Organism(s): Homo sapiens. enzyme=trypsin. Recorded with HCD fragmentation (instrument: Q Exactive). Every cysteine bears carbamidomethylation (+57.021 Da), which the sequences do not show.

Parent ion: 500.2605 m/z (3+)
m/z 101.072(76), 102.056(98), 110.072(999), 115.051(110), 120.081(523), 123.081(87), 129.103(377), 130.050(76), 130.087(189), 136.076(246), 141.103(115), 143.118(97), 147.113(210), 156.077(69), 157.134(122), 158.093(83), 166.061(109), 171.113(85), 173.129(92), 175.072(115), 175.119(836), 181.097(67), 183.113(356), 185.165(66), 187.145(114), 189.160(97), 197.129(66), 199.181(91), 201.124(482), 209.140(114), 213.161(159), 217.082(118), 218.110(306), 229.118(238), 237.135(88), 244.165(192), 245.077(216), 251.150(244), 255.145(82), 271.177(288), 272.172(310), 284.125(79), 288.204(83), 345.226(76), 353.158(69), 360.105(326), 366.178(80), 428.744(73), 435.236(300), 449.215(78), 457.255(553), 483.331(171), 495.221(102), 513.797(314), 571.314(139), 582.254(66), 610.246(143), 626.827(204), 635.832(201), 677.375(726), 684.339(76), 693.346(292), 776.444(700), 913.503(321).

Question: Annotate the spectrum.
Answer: imm(E) (102.056), imm(H) (110.072), imm(Y) (136.076), y1-NH3 (158.093), y1 (175.119), a2 (201.124), int(HV-CO) (209.140), int(DE-CO) (217.082), b2 (229.118), int(HV) (237.135), int(DE) (245.077), int(LH) (251.150), y2-NH3 (255.145), y2 (272.172), int(DED) (360.105), int(DLH) (366.178), y3 (435.236), y6++ (457.255), int(EDLH) (495.221), y7++ (513.797), y8++ (571.314), y9-H2O++ (626.827), y9++ (635.832), y4 (677.375), y10-H2O++ (684.339), y10++ (693.346), y5 (776.444), y6 (913.503)

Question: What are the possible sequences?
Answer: LDEDLHVK(+114.04)YPR (prob. 99%)

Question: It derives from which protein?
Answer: Solute carrier family 12 member 4 (SLC12A4, Q9UP95), residues 700 to 710.